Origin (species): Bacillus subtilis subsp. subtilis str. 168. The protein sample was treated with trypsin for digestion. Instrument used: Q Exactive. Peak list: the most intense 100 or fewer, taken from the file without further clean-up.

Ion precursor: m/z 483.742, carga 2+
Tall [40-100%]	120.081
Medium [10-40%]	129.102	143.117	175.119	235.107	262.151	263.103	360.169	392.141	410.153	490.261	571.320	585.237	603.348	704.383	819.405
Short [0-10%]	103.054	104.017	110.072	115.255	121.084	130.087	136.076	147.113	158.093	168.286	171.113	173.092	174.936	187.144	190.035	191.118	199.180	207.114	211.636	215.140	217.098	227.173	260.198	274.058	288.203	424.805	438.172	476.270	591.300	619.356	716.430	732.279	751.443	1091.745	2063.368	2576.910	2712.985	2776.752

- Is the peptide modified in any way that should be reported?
  Modifications to report: none.

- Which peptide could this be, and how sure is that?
  - FDLDSELK, near certain

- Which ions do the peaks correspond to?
  120.081 immonium F, 129.102 y_1-H2O, 235.107 a_2, 704.383 y_6, 263.103 b_2, 819.405 y_7, 591.300 y_5, 260.198 y_2, 476.270 y_4, 147.113 y_1, 121.084 immonium F isotope, 130.087 y_1-NH3

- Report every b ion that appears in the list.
  b2.